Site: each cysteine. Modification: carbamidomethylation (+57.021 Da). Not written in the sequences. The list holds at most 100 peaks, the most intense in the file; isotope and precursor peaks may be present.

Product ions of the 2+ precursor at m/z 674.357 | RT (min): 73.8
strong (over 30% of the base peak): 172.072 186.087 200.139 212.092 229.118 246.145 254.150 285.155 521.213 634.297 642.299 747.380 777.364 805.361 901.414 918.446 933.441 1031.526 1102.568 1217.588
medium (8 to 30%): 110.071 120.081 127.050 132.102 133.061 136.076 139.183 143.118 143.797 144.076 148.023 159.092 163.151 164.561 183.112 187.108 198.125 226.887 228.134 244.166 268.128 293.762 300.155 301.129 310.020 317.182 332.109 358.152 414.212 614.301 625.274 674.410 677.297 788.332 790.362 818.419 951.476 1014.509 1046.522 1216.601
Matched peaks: 132.102: y1 +L, 246.145: y2 +N, 317.182: y3 +A, 172.072: b2 +NG, 285.155: b3 +I, 642.299: b6 +GYH, 805.361: b7 +Y, 918.446: b8 +I, 1031.526: b9 +L, 1102.568: b10 +A, 1216.601: b11 +N, 228.134: y2-H2O, 229.118: y2-NH3, 300.155: y3-NH3, 1046.522: y9-NH3, 268.128: b3-NH3, 625.274: b6-NH3, 788.332: b7-NH3, 901.414: b8-NH3, 1014.509: b9-NH3, 144.076: a2, 614.301: a6, 777.364: a7, 186.087: AN internal, 301.129: YH internal, 358.152: GYH internal, 414.212: HYI internal, 521.213: GYHY internal, 110.071: Imm-H, 136.076: Imm-Y
Peptide call: NGIGYHYILANL, 0.99
Mods: none | Theoretical neutral mass: 1346.6983 Da | Bonds covered: 8 of 11 | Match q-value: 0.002 | Neutral mass: 1346.699 Da | Termini: one end was not made by the enzyme | Stretches of unproven order: N1-G2, G4-H6

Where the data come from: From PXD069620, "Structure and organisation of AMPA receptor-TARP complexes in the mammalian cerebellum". This one is from Sus scrofa domesticus. Sample details: material: cerebellar synaptosome AMPA receptor complexes; treatment: GluA4 nanobody (Nb74) pull-down. Proteins were digested with trypsin. Setup: Q Exactive Plus, HCD.